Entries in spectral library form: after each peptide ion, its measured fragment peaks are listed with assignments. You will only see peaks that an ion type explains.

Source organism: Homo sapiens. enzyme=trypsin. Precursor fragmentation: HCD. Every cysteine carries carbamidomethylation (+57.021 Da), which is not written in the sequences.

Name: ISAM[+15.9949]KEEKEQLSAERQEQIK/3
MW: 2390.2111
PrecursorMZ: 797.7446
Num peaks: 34
129.102 64 y_1-H2O
130.086 28 y_1-NH3
147.113 60 y_1
173.129 30 a_2
183.113 23 b_2-H2O
201.123 37 b_2
254.150 43 b_3-H2O
260.197 34 y_2
276.138 21 int M[+15.9949]K
370.245 13 y_3-H2O
371.228 15 y_3-NH3
419.195 19 b_4
483.293 17 b_5-CH4SO
720.879 13 y_12-H2O²⁺
729.881 21 y_12²⁺
731.038 34 y_18³⁺
760.049 42 y_19³⁺
776.411 100 parent-CH4SO³⁺
793.927 26 y_13²⁺
794.427 28 y_13²⁺ isotope
849.942 15 y_14-NH3²⁺
858.449 48 y_14²⁺
913.964 21 y_15-H2O²⁺
914.465 48 y_15-NH3²⁺
922.972 88 y_15²⁺
987.019 57 y_16²⁺
987.520 80 y_16²⁺ isotope
1001.540 16 y_8
1066.515 22 b_18²⁺
1067.019 45 b_18²⁺ isotope
1071.544 16 y_9-NH3
1088.569 63 y_9
1201.656 20 y_10
1329.716 13 y_11
Confidence: secure

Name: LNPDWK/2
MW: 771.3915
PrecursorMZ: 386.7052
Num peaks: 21
129.103 20 y_1-H2O
130.087 6 y_1-NH3
147.114 11 y_1
159.093 19 Imm-W
185.093 7 int PD-CO
200.140 7 a_2
211.109 23 b_2-NH3
212.106 2 int NP
213.089 25 int PD
228.136 23 b_2
273.141 2 y_4²⁺
315.184 9 y_2-H2O
316.167 12 y_2-NH3
333.194 100 y_2
399.169 12 int PDW
430.211 2 y_3-H2O
448.221 9 y_3
527.265 8 y_4-H2O
545.276 51 y_4
642.292 3 y_5-NH3
659.319 9 y_5
Confidence: probable
Other possibilities: INPDWK | outside chance